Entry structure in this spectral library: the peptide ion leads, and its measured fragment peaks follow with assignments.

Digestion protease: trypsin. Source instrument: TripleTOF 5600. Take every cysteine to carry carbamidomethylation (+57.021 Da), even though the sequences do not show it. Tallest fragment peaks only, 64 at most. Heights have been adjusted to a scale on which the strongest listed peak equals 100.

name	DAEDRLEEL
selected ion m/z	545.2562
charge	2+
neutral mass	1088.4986
Mass	Relative intensity	annotation
102.057	16	imm(E)
132.104	26	y1
159.077	47	a2
195.083	16
197.125	16
225.162	21
243.128	42
255.108	26
259.089	16
291.173	16
366.138	21
371.131	16
401.181	21	int EDR
444.188	16
479.731	16
496.247	16
500.290	16
527.257	21
587.246	42	b5
603.231	16
631.307	16
643.299	32
723.280	16
772.351	42
774.354	16
774.411	42	y6
801.391	28
802.375	16
829.375	74	b7
830.364	16
843.424	11
885.420	18
903.445	100	y7
904.410	26
931.421	11
940.362	11
958.418	91	b8
1131.453	5
1183.698	5
1215.672	5
1237.644	5
1277.425	5
1316.523	5
1584.853	6
Confidence in the match: very high, 99%

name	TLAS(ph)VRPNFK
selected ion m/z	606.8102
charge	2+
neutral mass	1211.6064
Mass	Relative intensity	annotation
110.073	2
120.083	3	imm(F)
129.099	3
130.086	3	y1-NH3
136.066	2
143.121	3
147.115	2	y1
187.143	29	a2
188.104	2
212.103	2	int PN
215.139	9	b2
216.099	2
252.102	3
286.172	2	b3
294.178	3	y2
325.200	3
331.173	3
336.177	3
341.223	3
359.176	3
368.237	3
377.184	3
381.177	3
396.234	6
397.249	2
429.238	2
450.756	13	y8-H3PO4++
454.274	2	b5-H3PO4
505.271	12	y4
507.304	7	y9-H3PO4++
549.318	1
589.340	3
610.361	4	b6-H3PO4
644.344	2	y5-NH3
661.376	6	y5
697.312	3
698.330	4
708.346	5	b6
726.401	6
760.442	7	y6
770.440	3
772.415	16
821.472	5	b8-H3PO4
829.459	11	y7-H3PO4
839.470	4
882.494	14
883.448	3
900.508	86	y8-H3PO4
918.525	3
919.451	2	b8
928.505	2
940.539	2
968.528	4	b9-H3PO4
986.513	4
986.580	2
987.563	1
998.485	3	y8
1004.542	1
1006.425	4
1008.488	1
1013.583	2	y9-H3PO4
1096.633	4
1114.645	67
1212.619	100	parent
Confidence in the match: very high, 99%

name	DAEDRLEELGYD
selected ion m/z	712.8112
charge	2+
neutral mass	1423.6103
Mass	Relative intensity	annotation
120.080	8
136.076	27	imm(Y)
137.069	2
147.119	2
159.076	3	a2
187.072	2	b2
193.098	6	int GY-CO
215.140	2
217.088	2
221.093	14	int GY
255.118	3
280.084	2
281.116	6
284.121	3
297.111	20	y2
316.115	3	b3
334.171	3
354.130	8	y3
355.120	3
388.139	2
401.172	2
449.198	3	y4-H2O
455.178	2
467.219	6	y4
472.210	2
564.765	9	b10++
570.213	2	b5-NH3
587.244	8	b5
596.259	2	y5
615.299	2
632.291	2
655.304	2	y11++
700.330	7	b6
772.348	3
801.377	4	a7
813.391	3
829.363	18	b7
830.377	2
843.379	4
855.418	2
886.409	2
930.415	9	a8
931.400	2
956.472	3
958.409	53	b8
958.416	3
1043.504	7	a9
1071.491	42	b9
1076.462	3
1100.511	4
1101.532	2
1109.516	5	y9
1111.492	2	b10-NH3
1128.512	100	b10
1129.623	1
1148.531	1
1162.336	1
1170.491	1
1178.503	3
1185.674	1
1238.537	1	y10
1291.557	2
1291.575	13	b11
1424.607	28
Confidence in the match: very high, 99%